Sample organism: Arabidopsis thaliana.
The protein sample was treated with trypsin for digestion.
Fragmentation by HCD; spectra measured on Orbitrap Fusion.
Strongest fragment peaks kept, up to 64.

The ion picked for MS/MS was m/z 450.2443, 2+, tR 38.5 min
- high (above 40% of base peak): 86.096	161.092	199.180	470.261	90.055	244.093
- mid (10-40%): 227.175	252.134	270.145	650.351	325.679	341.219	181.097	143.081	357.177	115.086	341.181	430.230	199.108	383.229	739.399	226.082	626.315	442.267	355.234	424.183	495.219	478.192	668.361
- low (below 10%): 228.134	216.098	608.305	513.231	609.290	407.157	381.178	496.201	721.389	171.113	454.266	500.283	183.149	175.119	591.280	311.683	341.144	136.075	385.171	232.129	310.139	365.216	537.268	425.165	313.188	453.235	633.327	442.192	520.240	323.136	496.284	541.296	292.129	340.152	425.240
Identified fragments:
* 90.055 = y1 +A
* 161.092 = y2 +A
* 232.129 = y3 +A
* 430.230 = y5 +PT
* 227.175 = b2 +II
* 341.219 = b3 +N
* 470.261 = b4 +E
* 668.361 = b6 +PT
* 739.399 = b7 +A
* 143.081 = y2-H2O
* 453.235 = b4-NH3
* 650.351 = b6-H2O
* 721.389 = b7-H2O
* 199.180 = a2
* 442.267 = a4
* 171.113 = internal PT-CO
* 181.097 = internal PT-H2O
* 199.108 = internal PT
* 216.098 = internal NE-CO
* 226.082 = internal NE-H2O
* 228.134 = internal IN
* 244.093 = internal NE
* 252.134 = internal PTA-H2O
* 270.145 = internal PTA
* 323.136 = internal NEP-H2O
* 341.144 = internal NEP
* 341.181 = internal PTAA
* 357.177 = internal INE
* 442.192 = internal NEPT
* 86.096 = L/I immonium
Peptide call: IINEPTAAA (0.99)
Modifications: none | Formula: C39H66N10O14 | Precursor error: -2.2 ppm | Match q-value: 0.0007 | Peptide ends: one end was not made by the enzyme